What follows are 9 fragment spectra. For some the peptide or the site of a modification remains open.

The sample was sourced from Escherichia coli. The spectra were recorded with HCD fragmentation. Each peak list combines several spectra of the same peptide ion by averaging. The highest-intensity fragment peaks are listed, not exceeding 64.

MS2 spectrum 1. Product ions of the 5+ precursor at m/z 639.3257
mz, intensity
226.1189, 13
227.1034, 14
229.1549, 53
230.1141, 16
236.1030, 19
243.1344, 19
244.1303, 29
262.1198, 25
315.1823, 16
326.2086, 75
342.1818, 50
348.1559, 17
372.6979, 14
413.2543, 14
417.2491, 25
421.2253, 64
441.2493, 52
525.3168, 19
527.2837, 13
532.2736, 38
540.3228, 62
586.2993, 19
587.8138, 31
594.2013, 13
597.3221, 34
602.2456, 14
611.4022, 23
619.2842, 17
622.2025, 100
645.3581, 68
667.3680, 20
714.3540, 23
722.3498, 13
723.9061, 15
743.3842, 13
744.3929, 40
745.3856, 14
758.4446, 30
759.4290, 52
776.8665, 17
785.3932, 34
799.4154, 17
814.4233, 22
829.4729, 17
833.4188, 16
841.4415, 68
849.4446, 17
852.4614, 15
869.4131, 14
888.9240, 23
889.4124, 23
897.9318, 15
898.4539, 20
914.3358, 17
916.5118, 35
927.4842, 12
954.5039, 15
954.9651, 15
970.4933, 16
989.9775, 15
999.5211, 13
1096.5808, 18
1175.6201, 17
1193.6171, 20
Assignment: ELLTQMGHLYGHVADELANPSSAILDIER (90%)
Matched peaks: 243.1344 = b2, 417.2491 = y3, 532.2736 = y4, 645.3581 = y5, 758.4446 = y6, 829.4729 = y7, 833.4188 = b15(2+), 888.9240 = b16-18(2+), 889.4124 = b16-17(2+), 897.9318 = b16(2+), 898.4539 = y17-17(2+), 916.5118 = y8, 989.9775 = b18(2+)

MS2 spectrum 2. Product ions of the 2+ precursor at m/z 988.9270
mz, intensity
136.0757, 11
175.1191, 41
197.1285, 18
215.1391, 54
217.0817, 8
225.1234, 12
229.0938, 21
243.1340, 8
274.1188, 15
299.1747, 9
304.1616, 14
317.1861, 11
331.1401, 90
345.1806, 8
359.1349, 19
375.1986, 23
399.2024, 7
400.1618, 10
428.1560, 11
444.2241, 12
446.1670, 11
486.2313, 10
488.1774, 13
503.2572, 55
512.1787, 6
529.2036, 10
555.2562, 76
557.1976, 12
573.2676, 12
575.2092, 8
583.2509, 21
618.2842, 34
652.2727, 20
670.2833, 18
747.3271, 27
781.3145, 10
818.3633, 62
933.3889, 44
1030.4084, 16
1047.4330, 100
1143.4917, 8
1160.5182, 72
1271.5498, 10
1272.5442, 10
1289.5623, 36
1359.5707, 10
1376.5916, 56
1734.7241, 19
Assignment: E[-18.0106]IGN[+0.9840]GFSELNDAEDQAER (99%)
Matched peaks: 175.1191 = y1, 197.1285 = a2, 215.1391 = internal-EL-28, 217.0817 = internal-SE, 225.1234 = b2, 243.1340 = internal-EL, 304.1616 = y2, 375.1986 = y3, 486.2313 = y4-17, 503.2572 = y4, 583.2509 = b6-18, 618.2842 = y5, 670.2833 = b7-18, 747.3271 = y6, 818.3633 = y7, 933.3889 = y8, 1030.4084 = y9-17, 1047.4330 = y9, 1143.4917 = y10-17, 1160.5182 = y10, 1271.5498 = y11-18, 1272.5442 = y11-17, 1289.5623 = y11, 1359.5707 = b13, 1376.5916 = y12, 1734.7241 = y16-18

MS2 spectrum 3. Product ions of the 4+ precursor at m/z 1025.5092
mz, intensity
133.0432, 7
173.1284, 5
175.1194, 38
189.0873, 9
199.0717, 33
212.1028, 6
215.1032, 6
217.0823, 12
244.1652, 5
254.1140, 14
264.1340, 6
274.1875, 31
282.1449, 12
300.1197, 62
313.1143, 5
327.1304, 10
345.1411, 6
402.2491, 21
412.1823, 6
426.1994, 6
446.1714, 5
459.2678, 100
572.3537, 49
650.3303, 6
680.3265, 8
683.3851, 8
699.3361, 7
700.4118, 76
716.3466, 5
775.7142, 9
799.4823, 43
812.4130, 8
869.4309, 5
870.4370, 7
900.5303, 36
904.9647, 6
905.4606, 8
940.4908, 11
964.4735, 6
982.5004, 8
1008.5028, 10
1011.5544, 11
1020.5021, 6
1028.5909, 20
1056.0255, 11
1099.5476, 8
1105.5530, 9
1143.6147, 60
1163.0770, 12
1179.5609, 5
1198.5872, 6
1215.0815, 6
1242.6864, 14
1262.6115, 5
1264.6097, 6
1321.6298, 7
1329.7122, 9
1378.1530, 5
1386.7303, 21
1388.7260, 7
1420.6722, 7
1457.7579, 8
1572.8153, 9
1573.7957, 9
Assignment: DTTPTTVNGGTVHFKGEVVNAAC[+57.0215]AVDAGSVDQTVQLGQVR (90%)
Matched peaks: 133.0432 = C(cam) immonium, 175.1194 = y1, 189.0873 = a2, 199.0717 = b2-18, 215.1032 = internal-VD, 217.0823 = b2, 274.1875 = y2, 300.1197 = b3-18, 327.1304 = internal-DQT-18, 345.1411 = internal-DQT, 402.2491 = y3, 446.1714 = internal-C[+57.0215]AVD, 459.2678 = y4, 572.3537 = y5, 683.3851 = y6-17, 700.4118 = y6, 716.3466 = b7, 799.4823 = y7, 900.5303 = y8, 1011.5544 = y9-17, 1028.5909 = y9, 1143.6147 = y10, 1242.6864 = y11, 1321.6298 = b26(2+), 1329.7122 = y12, 1386.7303 = y13, 1420.6722 = b29-17(2+), 1457.7579 = y14, 1572.8153 = y15, 1573.7957 = y15 iso1

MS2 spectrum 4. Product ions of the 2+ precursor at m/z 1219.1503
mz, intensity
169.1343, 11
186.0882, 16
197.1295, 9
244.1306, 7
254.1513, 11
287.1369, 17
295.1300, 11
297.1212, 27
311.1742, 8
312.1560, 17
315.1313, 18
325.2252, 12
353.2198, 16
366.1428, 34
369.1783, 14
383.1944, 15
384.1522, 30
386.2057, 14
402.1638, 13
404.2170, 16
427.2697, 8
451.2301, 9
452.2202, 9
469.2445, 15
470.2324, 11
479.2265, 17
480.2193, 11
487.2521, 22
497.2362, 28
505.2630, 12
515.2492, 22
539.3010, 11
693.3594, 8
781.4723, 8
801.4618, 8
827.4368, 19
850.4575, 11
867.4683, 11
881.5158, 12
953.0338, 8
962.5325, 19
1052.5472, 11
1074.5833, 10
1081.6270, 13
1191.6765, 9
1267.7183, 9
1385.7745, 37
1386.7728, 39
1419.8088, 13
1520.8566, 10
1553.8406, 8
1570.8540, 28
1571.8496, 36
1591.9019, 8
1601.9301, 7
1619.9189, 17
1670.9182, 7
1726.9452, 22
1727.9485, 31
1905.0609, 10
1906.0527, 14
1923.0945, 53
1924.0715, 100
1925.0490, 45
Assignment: EGQSLPVGVGQPTLKVDNLTVGGTA (70%); or EGQSLPVGVGQPTLKVN[+0.9840]NLTVGGTA (10%); or EGQSLPVGVGQPTLKVNN[+0.9840]LTVGGTA (10%)
Matched peaks for the first candidate: 254.1513 = internal-PVG, 287.1369 = a3, 297.1212 = b3-18, 315.1313 = b3, 353.2198 = internal-PVGV, 384.1522 = b4-18, 386.2057 = y5-18, 402.1638 = b4, 404.2170 = y5, 487.2521 = y6-18, 497.2362 = b5-18, 505.2630 = y6, 515.2492 = b5, 693.3594 = b7-18, 867.4683 = b9, 953.0338 = y20-18(2+), 1052.5472 = b11, 1074.5833 = y11, 1385.7745 = y14, 1386.7728 = y14 iso1, 1553.8406 = y16-17, 1570.8540 = y16, 1571.8496 = y16 iso1, 1726.9452 = y18, 1727.9485 = y18 iso1, 1905.0609 = y20-18, 1906.0527 = y20-17, 1923.0945 = y20, 1924.0715 = y20 iso1, 1925.0490 = y20 iso2

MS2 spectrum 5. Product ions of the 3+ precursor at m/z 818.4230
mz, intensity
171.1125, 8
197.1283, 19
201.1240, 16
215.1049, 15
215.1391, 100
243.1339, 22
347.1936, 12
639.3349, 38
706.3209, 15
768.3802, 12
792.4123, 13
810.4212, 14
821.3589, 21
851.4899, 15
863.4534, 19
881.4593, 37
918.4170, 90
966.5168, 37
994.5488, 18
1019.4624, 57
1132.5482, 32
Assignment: ELPDELLALVDIITPN[+0.9840]ETEAEK (90%)
Matched peaks: 215.1049 = internal-VD, 215.1391 = a2, 243.1339 = b2, 347.1936 = y3, 639.3349 = internal-PDELLA, 706.3209 = y6, 792.4123 = b7-18, 810.4212 = b7, 821.3589 = y7, 863.4534 = b8-18, 881.4593 = b8, 918.4170 = y8, 994.5488 = b9, 1019.4624 = y9, 1132.5482 = y10

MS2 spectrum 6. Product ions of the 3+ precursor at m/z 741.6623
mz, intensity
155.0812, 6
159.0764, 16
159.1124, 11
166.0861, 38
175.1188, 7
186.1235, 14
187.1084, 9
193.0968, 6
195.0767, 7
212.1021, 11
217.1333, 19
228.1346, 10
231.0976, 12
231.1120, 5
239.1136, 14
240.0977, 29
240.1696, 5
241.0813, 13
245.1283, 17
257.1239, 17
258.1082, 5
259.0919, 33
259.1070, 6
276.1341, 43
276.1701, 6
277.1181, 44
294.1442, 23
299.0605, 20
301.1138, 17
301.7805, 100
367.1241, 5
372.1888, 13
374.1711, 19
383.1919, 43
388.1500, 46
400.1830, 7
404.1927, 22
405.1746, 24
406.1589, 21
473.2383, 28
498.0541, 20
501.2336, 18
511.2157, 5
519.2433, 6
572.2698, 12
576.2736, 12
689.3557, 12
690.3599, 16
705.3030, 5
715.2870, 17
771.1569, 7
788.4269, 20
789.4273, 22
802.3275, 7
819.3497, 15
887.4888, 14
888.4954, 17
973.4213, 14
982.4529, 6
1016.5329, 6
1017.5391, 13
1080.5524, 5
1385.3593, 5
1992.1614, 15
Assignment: EEFLADNPGIDAEDAN[+0.9840]VQQF (90%)
Matched peaks: 166.0861 = y1, 231.0976 = a2, 241.0813 = b2-18, 259.0919 = b2, 276.1341 = y2-18, 277.1181 = y2-17, 294.1442 = y2, 301.1138 = internal-ADN, 383.1919 = internal-PGID, 388.1500 = b3-18, 404.1927 = y3-18, 405.1746 = y3-17, 406.1589 = b3, 501.2336 = b4-18, 519.2433 = b4, 572.2698 = b5-18, 705.3030 = b6, 802.3275 = b7-17, 819.3497 = b7, 973.4213 = b9

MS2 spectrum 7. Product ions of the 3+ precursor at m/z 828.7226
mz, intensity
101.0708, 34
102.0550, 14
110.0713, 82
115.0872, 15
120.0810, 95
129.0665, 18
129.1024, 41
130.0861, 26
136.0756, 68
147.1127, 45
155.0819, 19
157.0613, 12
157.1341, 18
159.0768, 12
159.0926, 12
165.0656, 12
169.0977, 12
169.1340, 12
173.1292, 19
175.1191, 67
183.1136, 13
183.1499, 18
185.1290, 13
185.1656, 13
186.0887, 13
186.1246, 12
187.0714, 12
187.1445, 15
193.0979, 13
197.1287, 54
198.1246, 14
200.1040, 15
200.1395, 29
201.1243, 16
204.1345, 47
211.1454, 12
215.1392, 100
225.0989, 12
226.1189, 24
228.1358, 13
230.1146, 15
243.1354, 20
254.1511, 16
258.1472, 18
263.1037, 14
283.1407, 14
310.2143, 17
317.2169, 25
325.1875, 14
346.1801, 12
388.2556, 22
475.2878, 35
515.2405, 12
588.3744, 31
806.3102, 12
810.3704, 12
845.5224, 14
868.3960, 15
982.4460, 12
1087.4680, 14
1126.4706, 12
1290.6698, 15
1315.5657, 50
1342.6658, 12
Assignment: EIGYVHSDMGFDANSCAVLSAIGK (90%)
Matched peaks: 102.0550 = a1, 110.0713 = H immonium, 120.0810 = F immonium, 129.1024 = y1-18, 130.0861 = y1-17, 136.0756 = Y immonium, 147.1127 = y1, 157.1341 = internal-AI-28, 159.0768 = internal-SA, 173.1292 = internal-LS-28, 183.1136 = internal-LS-18, 185.1290 = internal-AI, 186.0887 = internal-AN, 186.1246 = y2-18, 187.0714 = internal-DA, 201.1243 = internal-LS, 204.1345 = y2, 215.1392 = a2, 225.0989 = internal-HS, 243.1354 = b2, 263.1037 = internal-FD, 317.2169 = y3, 388.2556 = y4, 475.2878 = y5, 588.3744 = y6

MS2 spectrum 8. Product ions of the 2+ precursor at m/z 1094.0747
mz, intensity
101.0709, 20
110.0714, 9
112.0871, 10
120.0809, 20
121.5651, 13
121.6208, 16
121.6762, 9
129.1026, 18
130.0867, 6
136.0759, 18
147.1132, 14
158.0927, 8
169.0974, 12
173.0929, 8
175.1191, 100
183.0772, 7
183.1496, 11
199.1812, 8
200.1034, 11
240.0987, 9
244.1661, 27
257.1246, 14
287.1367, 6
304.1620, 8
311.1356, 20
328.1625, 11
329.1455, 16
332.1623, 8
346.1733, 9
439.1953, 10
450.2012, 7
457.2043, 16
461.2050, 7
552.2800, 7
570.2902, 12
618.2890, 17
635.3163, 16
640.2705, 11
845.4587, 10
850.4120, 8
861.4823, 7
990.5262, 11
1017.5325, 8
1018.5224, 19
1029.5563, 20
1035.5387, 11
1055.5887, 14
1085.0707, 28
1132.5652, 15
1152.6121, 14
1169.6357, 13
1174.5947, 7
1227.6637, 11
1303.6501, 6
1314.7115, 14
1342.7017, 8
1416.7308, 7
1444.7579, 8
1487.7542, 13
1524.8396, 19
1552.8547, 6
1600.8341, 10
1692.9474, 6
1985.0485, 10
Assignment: EAQQLLALENPLPLPAYER + a sodium ion in place of a proton (+21.982 Da) (site open) (99%)
Matched peaks: 101.0709 = Q immonium, 112.0871 = R-17 immonium, 136.0759 = Y immonium, 158.0927 = y1-17, 169.0974 = internal-PA, 173.0929 = a2, 175.1191 = y1, 183.0772 = b2-18, 200.1034 = internal-AQ, 257.1246 = internal-QQ, 287.1367 = y2-17, 304.1620 = y2, 311.1356 = b3-18, 328.1625 = internal-AQQ, 329.1455 = b3, 332.1623 = internal-PAY, 439.1953 = b4-18, 450.2012 = y3-17, 457.2043 = b4, 461.2050 = internal-PAYE, 552.2800 = b5-18, 570.2902 = b5, 618.2890 = y5-17, 635.3163 = y5, 845.4587 = y7, 990.5262 = a9, 1018.5224 = b9, 1029.5563 = y18(2+), 1055.5887 = y9, 1085.0707 = parent-18(2+), 1132.5652 = b10, 1152.6121 = y10-17, 1169.6357 = y10, 1314.7115 = a12, 1342.7017 = b12, 1416.7308 = y12-17, 1487.7542 = y13-17, 1600.8341 = y14-17

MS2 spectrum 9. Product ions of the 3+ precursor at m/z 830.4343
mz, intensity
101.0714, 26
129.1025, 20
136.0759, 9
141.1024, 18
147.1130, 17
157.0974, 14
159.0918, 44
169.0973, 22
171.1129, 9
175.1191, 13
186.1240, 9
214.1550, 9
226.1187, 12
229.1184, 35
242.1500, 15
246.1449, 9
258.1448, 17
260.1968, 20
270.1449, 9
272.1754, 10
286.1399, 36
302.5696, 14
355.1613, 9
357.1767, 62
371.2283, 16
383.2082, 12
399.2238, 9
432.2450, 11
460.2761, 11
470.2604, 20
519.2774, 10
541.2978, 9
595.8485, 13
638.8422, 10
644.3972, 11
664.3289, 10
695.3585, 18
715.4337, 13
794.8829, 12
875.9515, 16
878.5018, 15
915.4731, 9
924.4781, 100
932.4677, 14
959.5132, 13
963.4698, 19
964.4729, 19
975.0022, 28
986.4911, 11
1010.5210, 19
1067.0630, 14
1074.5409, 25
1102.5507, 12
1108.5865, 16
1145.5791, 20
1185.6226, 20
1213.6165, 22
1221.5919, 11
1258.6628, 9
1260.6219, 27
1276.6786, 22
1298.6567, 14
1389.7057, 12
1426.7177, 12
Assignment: EKTSQEKLTWLNVNDALSIDGK (90%)
Matched peaks: 101.0714 = Q immonium, 129.1025 = y1-18, 147.1130 = y1, 159.0918 = W immonium, 186.1240 = y2-18, 258.1448 = b2, 432.2450 = y4, 519.2774 = y5, 932.4677 = y9, 1145.5791 = y11, 1213.6165 = b10-18, 1258.6628 = y12